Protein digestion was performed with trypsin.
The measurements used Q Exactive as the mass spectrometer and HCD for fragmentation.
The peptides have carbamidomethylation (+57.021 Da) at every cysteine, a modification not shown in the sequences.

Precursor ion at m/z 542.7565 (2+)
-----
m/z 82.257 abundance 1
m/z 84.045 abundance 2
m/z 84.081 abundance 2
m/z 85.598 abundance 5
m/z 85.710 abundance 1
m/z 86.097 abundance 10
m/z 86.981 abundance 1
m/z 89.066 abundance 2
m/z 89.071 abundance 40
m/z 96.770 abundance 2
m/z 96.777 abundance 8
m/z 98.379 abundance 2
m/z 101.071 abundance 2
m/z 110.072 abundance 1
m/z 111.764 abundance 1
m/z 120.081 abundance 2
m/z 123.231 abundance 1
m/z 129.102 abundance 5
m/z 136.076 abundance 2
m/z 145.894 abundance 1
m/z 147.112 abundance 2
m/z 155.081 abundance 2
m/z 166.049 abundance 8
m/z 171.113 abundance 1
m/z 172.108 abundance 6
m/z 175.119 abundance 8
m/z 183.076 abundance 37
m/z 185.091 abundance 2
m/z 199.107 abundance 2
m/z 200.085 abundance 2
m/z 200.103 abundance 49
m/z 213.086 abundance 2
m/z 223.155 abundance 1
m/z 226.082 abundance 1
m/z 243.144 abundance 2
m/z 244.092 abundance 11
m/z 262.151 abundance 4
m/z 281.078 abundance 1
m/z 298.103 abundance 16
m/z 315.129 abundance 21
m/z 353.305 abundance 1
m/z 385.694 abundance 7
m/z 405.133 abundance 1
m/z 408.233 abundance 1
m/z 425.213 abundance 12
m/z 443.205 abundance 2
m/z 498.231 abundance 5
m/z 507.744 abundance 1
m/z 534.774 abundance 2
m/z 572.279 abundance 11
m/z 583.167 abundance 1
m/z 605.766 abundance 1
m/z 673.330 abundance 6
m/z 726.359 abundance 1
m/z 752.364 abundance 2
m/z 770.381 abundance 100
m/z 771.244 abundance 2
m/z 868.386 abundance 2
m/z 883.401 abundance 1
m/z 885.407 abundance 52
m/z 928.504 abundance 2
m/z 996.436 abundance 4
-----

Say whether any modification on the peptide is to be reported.
No, none.

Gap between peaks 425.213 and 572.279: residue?
gap=147.066; residue=phenylalanine (F); residue mass=147.068

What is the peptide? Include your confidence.
AQDPTFYSR
Posterior probability: 99%

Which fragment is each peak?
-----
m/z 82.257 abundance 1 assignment ?
m/z 84.045 abundance 2 assignment imm Q-NH3
m/z 84.081 abundance 2 assignment ?
m/z 85.598 abundance 5 assignment ?
m/z 85.710 abundance 1 assignment ?
m/z 86.097 abundance 10 assignment ?
m/z 86.981 abundance 1 assignment ?
m/z 89.066 abundance 2 assignment ?
m/z 89.071 abundance 40 assignment ?
m/z 96.770 abundance 2 assignment ?
m/z 96.777 abundance 8 assignment ?
m/z 98.379 abundance 2 assignment ?
m/z 101.071 abundance 2 assignment imm Q
m/z 110.072 abundance 1 assignment ?
m/z 111.764 abundance 1 assignment ?
m/z 120.081 abundance 2 assignment imm F
m/z 123.231 abundance 1 assignment ?
m/z 129.102 abundance 5 assignment ?
m/z 136.076 abundance 2 assignment imm Y
m/z 145.894 abundance 1 assignment ?
m/z 147.112 abundance 2 assignment ?
m/z 155.081 abundance 2 assignment ?
m/z 166.049 abundance 8 assignment ?
m/z 171.113 abundance 1 assignment internal PT-CO
m/z 172.108 abundance 6 assignment a2
m/z 175.119 abundance 8 assignment y1
m/z 183.076 abundance 37 assignment b2-NH3
m/z 185.091 abundance 2 assignment internal DP-CO
m/z 199.107 abundance 2 assignment internal PT
m/z 200.085 abundance 2 assignment ?
m/z 200.103 abundance 49 assignment b2
m/z 213.086 abundance 2 assignment internal DP
m/z 223.155 abundance 1 assignment ?
m/z 226.082 abundance 1 assignment ?
m/z 243.144 abundance 2 assignment ?
m/z 244.092 abundance 11 assignment internal QD
m/z 262.151 abundance 4 assignment y2
m/z 281.078 abundance 1 assignment ?
m/z 298.103 abundance 16 assignment b3-NH3
m/z 315.129 abundance 21 assignment b3
m/z 353.305 abundance 1 assignment ?
m/z 385.694 abundance 7 assignment y6^2
m/z 405.133 abundance 1 assignment ?
m/z 408.233 abundance 1 assignment ?
m/z 425.213 abundance 12 assignment y3
m/z 443.205 abundance 2 assignment y7^2
m/z 498.231 abundance 5 assignment y8-H2O^2
m/z 507.744 abundance 1 assignment ?
m/z 534.774 abundance 2 assignment ?
m/z 572.279 abundance 11 assignment y4
m/z 583.167 abundance 1 assignment ?
m/z 605.766 abundance 1 assignment ?
m/z 673.330 abundance 6 assignment y5
m/z 726.359 abundance 1 assignment ?
m/z 752.364 abundance 2 assignment y6-H2O
m/z 770.381 abundance 100 assignment y6
m/z 771.244 abundance 2 assignment ?
m/z 868.386 abundance 2 assignment y7-NH3
m/z 883.401 abundance 1 assignment ?
m/z 885.407 abundance 52 assignment y7
m/z 928.504 abundance 2 assignment ?
m/z 996.436 abundance 4 assignment y8-NH3
-----

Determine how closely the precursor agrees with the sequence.
The theoretical value, m/z 542.7565, yields a relative error of -0.1 ppm.

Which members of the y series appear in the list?
y1, y2, y3, y4, y5, y6 and y7.